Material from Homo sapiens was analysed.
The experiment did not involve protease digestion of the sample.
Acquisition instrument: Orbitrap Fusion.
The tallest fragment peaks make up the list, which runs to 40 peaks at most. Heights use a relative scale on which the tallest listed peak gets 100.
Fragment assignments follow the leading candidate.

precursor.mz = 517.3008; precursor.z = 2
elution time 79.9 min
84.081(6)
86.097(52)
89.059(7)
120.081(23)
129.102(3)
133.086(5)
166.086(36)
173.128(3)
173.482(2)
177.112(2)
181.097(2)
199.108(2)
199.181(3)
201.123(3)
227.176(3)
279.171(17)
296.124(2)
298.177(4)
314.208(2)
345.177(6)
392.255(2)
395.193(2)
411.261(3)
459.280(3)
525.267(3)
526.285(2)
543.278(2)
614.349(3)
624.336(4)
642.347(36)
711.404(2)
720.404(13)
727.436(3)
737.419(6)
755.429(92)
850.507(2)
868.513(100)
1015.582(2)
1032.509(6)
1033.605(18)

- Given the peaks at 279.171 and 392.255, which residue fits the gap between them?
  A gap of 113.084 fits leucine or isoleucine (L/I), residue mass 113.084.

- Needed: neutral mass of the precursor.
  Neutral mass: 1032.587 Da; formula: (m/z − 1.00728) × 2.

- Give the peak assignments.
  {"166.086": "y1", "279.171": "y2", "392.255": "y3", "345.177": "b3", "543.278": "b5", "642.347": "b6", "755.429": "b7", "868.513": "b8", "525.267": "b5-H2O", "624.336": "b6-H2O", "737.419": "b7-H2O", "850.507": "b8-H2O", "614.349": "a6", "727.436": "a7", "173.128": "internal-TV-CO", "181.097": "internal-PT-H2O", "199.108": "internal-PT", "199.181": "internal-LL-CO", "201.123": "internal-TV", "227.176": "internal-LL", "298.177": "internal-PTV", "314.208": "internal-TVL", "411.261": "internal-PTVL", "84.081": "immonium K-NH3", "86.097": "immonium L/I", "120.081": "immonium F"}

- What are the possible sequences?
  KTDPTVLLF
ID confidence: firm, 99%